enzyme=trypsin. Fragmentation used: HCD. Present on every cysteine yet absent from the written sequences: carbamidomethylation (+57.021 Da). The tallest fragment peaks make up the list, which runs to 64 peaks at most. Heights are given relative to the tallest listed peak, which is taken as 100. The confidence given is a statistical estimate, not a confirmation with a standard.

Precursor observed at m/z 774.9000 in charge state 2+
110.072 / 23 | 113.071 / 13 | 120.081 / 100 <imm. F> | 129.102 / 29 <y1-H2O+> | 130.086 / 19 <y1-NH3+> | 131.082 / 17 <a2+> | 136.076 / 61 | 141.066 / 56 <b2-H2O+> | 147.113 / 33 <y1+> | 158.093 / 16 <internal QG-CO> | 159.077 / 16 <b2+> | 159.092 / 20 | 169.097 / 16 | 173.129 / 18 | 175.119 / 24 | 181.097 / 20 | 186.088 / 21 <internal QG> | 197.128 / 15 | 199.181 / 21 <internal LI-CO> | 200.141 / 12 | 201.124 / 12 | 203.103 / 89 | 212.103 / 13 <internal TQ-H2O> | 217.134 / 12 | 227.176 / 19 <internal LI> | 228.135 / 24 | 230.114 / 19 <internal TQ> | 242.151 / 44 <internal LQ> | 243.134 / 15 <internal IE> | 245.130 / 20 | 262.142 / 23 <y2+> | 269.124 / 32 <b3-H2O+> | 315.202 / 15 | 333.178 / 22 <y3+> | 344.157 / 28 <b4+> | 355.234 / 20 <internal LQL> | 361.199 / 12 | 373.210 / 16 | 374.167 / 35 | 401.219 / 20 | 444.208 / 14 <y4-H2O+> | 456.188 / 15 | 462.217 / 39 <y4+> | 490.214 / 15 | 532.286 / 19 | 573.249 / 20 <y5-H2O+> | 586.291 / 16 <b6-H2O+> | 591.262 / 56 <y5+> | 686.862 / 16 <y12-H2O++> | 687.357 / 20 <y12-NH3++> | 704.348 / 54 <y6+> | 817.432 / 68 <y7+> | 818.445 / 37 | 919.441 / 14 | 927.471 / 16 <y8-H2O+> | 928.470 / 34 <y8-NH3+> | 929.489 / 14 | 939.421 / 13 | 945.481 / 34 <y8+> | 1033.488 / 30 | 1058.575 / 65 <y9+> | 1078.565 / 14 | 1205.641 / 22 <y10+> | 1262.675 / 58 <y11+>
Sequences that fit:
1) GTQGFLQLIEEADK (secure, 99%)
PTMs: none | Chemical formula: C68H109N17O24 | Error: +1.5 ppm | Bonds covered: 12 of 13 | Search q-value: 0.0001 | Precursor neutral mass: 1547.785 Da | Residues whose order the peaks leave open: G1-T2